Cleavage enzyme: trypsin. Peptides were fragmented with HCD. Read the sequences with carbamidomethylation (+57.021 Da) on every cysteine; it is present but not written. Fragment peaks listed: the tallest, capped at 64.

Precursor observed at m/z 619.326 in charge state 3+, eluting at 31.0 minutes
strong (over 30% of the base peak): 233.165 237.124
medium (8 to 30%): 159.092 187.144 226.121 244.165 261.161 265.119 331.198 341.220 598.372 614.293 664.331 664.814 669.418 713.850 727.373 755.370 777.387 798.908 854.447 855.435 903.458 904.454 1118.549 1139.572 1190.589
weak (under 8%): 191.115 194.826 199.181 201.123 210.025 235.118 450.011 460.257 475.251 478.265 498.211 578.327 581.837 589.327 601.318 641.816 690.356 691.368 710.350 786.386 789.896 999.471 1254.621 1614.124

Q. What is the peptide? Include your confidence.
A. FLVDKNGEVVNYFSPK, 99%

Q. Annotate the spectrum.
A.
y2: 244.165
y3: 331.198
y4: 478.265
y6: 755.370
y7: 854.447
y10: 1139.572
y12(2+): 691.368
b2: 261.161
b4: 475.251
b8: 903.458
b15(2+): 855.435
y4-18: 460.257
y14-17(2+): 789.896
a2: 233.165